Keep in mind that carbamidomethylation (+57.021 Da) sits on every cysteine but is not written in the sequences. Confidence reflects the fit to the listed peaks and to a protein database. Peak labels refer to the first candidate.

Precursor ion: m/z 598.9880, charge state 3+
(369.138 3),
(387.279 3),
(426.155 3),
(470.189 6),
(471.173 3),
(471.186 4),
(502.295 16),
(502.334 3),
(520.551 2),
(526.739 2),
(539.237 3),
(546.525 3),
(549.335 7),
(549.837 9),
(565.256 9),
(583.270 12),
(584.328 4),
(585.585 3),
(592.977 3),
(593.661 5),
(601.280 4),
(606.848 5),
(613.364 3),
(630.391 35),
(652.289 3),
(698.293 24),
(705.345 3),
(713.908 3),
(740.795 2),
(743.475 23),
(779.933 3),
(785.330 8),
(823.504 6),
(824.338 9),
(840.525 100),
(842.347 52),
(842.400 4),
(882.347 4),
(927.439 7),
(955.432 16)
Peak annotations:
mz,ion
502.295,y4+
630.391,y5+ +K
743.475,y6+ +I
840.525,y7+ +P
549.335,y10++ +SGI
471.173,b4+
698.293,b6+ +LN
785.330,b7+ +S
842.347,b8+ +G
955.432,b9+ +I
613.364,y5-NH3+
823.504,y7-NH3+
824.338,b8-H2O+
927.439,a9+
592.977,prec-H2O+++
549.837,y10++ isotope
Candidate sequences: {"[Gln->pyro-Glu]-QEETLNSGIPIKDLVR": "very strong, 99%"}
Mods: cyclisation to pyroglutamate on the N-terminus; Elemental formula: C78H131N21O27; Calculated mass: 1793.9523 Da; Precursor mass error: -5.7 ppm; Intensity explained: 77%; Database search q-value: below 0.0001; Measured neutral mass: 1793.942 Da; Order not fixed by the main ion series: Q1-T4, L5-N6, D13-R16

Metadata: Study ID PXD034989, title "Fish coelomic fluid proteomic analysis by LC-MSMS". Digestion enzyme: trypsin. The spectra were recorded on timsTOF Pro.